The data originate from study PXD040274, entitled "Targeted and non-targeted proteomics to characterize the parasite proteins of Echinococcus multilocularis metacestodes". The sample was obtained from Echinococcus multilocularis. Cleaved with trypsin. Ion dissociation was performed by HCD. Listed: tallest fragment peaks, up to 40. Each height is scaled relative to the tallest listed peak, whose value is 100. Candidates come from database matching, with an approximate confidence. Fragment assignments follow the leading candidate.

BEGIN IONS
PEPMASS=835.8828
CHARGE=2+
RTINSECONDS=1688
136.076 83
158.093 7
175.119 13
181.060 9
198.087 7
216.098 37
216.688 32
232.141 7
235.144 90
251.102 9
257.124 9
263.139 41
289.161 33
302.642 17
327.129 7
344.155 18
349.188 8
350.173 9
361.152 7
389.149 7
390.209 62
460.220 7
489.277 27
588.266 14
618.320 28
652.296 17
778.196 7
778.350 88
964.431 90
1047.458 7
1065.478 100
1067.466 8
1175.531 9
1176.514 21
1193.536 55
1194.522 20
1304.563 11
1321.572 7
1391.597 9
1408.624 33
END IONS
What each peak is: 136.076 -> Y immonium; 158.093 -> y1-NH3+; 175.119 -> y1+; 198.087 -> internal-SQ-H2O; 216.098 -> internal-SQ; 232.141 -> y2+; 235.144 -> a2+; 251.102 -> internal-YS; 257.124 -> internal-QQ; 263.139 -> b2+; 289.161 -> y3+; 344.155 -> internal-SQQ; 350.173 -> b3+; 389.149 -> internal-C(cam)EV; 390.209 -> y4+; 460.220 -> b4-H2O+; 489.277 -> y5+; 618.320 -> y6+; 652.296 -> y11-H2O++; 778.350 -> y7+; 964.431 -> y8+; 1047.458 -> y9-H2O+; 1065.478 -> y9+; 1175.531 -> y10-H2O+; 1176.514 -> y10-NH3+; 1193.536 -> y10+; 1304.563 -> y11-NH3+; 1391.597 -> y12-NH3+; 1408.624 -> y12+
Peptide call: VYSQQTWC(cam)EVTGGR (99%)
Formula: C71H107N21O24S; Error: -0.5 ppm; Intensity explained: 87%; Bond coverage: 12 of 13; Protein: Armadillo type fold (EmuJ_000222600, A0A087W110); Location: 317-330; Species: Echinococcus multilocularis